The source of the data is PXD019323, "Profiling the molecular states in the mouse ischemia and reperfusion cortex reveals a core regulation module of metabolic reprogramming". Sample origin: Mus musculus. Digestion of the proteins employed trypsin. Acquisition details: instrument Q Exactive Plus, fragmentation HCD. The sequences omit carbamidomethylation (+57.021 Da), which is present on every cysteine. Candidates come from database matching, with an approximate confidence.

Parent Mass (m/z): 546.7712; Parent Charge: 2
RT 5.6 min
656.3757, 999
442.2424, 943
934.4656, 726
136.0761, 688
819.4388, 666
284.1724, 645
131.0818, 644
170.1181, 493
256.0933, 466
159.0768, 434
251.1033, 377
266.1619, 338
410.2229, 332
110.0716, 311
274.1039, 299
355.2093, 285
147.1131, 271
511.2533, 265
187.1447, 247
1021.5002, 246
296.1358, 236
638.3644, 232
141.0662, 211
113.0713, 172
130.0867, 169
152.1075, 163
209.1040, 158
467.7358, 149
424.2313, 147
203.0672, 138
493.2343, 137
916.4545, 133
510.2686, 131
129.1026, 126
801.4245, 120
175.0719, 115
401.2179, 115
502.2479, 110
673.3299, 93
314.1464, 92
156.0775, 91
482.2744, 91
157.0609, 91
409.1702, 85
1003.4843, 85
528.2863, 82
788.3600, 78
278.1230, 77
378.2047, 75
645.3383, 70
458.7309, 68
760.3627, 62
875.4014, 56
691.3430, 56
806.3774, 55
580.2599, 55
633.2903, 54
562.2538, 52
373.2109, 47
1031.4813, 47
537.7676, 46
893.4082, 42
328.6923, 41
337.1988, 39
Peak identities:
110.0716	immonium H
129.1026	y1-H2O
130.0867	y1-NH3
131.0818	a2
136.0761	immonium Y
141.0662	b2-H2O
147.1131	y1
159.0768	b2
175.0719	int(SD-CO)
203.0672	int(SD)
209.1040	int(AH)
256.0933	b3-H2O
266.1619	y2-H2O
274.1039	b3
278.1230	int(SAH-H2O)
284.1724	y2
296.1358	int(SAH)
328.6923	y5++
337.1988	y3-H2O
355.2093	y3
373.2109	int(K(hib)SA)
378.2047	int(YK(hib))
401.2179	y6-H2O++
410.2229	y6++
424.2313	y4-H2O
442.2424	y4
458.7309	y7-H2O++
467.7358	y7++
493.2343	int(DYK(hib))
502.2479	y8-H2O++
510.2686	int(K(hib)SAH)
511.2533	y8++
537.7676	precursor-H2O++
580.2599	int(SDYK(hib))
633.2903	b5-H2O
638.3644	y5-H2O
656.3757	y5
801.4245	y6-H2O
819.4388	y6
916.4545	y7-H2O
934.4656	y7
1003.4843	y8-H2O
1021.5002	y8
Peptide candidates: {"ASDYK(hib)SAHK": "very likely, 90%"}
Mods: hydroxyisobutyrylation on K5; Formula: C47H73N13O17; Monoisotopic mass: 1091.5247 Da; Error: +2.8 ppm; Intensity explained: 82%; Bond coverage: 8 of 8; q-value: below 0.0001; Residues whose order the peaks leave open: none